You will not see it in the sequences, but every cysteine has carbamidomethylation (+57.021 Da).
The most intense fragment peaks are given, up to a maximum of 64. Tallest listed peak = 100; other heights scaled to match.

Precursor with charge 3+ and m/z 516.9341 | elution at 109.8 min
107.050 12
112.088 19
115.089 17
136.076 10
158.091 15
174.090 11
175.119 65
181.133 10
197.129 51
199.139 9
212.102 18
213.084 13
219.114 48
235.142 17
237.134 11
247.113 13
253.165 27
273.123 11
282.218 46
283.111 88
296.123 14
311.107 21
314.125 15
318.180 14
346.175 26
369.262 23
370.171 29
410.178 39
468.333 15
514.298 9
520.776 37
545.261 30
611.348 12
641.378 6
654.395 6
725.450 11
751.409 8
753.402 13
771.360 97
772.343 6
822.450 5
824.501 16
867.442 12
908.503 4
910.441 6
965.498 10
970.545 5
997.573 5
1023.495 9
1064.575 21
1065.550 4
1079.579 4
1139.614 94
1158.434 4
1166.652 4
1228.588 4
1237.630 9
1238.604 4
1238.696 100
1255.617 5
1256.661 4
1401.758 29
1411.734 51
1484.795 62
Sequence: M(+15.99)YVVLRPESAPDR
Reliability: 99%
Could also be: -
Chemical formula: C67H109N19O21S | Share of listed intensity explained: 52% | Cleavages seen: 7 of 12 | Observed mass: 1547.780 Da
Peak labels: 1238.696: y11 | 771.360: y7 | 1139.614: y10 | 283.111: a2 | 175.119: y1 | 410.178: b3 | 520.776: y9^2+ | 545.261: y5 | 370.171: y3-NH3 | 1401.758: y12 | 346.175: b3-CH4SO | 369.262: int VLR | 311.107: b2 | 112.088: imm R-NH3 | 158.091: y1-NH3 | 273.123: y2-NH3 | 136.076: imm Y | 910.441: y8-NH3

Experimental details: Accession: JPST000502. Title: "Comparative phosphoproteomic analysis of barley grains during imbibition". Sample conditions: organism: Hordeum vulgare; strain: Golden Promise; material: embryo; extract: phosphopeptide enrichment (HAMMOC, titania). Digestion protease: trypsin. Spectrometer: TripleTOF 5600.